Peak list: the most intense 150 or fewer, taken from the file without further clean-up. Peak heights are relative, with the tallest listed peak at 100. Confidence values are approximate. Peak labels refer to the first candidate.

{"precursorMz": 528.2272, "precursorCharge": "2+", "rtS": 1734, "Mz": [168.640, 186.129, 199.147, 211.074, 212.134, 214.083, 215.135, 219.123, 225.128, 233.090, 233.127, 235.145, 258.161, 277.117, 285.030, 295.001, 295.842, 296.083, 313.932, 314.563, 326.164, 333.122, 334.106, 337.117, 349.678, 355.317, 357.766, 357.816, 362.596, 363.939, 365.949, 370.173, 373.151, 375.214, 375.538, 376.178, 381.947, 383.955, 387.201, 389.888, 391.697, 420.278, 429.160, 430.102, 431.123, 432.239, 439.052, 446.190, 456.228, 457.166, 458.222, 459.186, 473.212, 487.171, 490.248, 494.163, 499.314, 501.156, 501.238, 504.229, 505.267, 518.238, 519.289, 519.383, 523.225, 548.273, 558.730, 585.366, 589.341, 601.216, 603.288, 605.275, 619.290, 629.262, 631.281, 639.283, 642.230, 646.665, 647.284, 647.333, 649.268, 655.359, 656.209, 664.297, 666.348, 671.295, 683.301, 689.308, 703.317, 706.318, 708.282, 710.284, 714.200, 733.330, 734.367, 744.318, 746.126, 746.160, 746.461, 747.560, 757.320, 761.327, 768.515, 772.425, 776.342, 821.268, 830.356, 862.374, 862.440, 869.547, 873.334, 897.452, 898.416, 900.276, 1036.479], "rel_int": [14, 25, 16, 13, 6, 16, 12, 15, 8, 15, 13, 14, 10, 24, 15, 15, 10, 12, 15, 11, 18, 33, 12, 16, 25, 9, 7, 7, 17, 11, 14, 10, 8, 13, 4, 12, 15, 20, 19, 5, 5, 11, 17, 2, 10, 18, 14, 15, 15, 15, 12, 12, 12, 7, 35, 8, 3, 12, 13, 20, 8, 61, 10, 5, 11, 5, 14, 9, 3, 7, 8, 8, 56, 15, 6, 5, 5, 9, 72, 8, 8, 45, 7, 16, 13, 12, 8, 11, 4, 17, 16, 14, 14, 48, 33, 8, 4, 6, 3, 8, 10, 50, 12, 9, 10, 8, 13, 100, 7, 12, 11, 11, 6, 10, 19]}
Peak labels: 647.284 (b5), 518.238 (b4), 619.290 (a5), 761.327 (b6), 733.330 (a6), 490.248 (a4), 277.117 (y2-H2O), 387.201 (b3), 873.334 (b7-NH3), 370.173 (b3-NH3), 258.161 (b2)
Best candidate: RTEMENEF
Confidence in the match: fairly confident, 95%
Other possibilities: none found
PTMs: none
Theoretical neutral mass: 1054.4390 Da
Matched intensity: 23%
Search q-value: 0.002
Neutral mass: 1054.440 Da
Peptide ends: one end was not made by the enzyme
Residues the ladder does not order: R1-T2, E7-F8

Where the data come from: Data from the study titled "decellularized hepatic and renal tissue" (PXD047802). Organism(s): Mus musculus. The study characterizes the extracellular matrix proteome (matrisome) of mouse liver and kidney scaffolds produced by whole-organ perfusion decellularization. Decellularized liver and kidney scaffolds were analyzed by label-free shotgun proteomics to compare tissue-specific matrisome composition. The sample was digested using trypsin. MS used: impact II.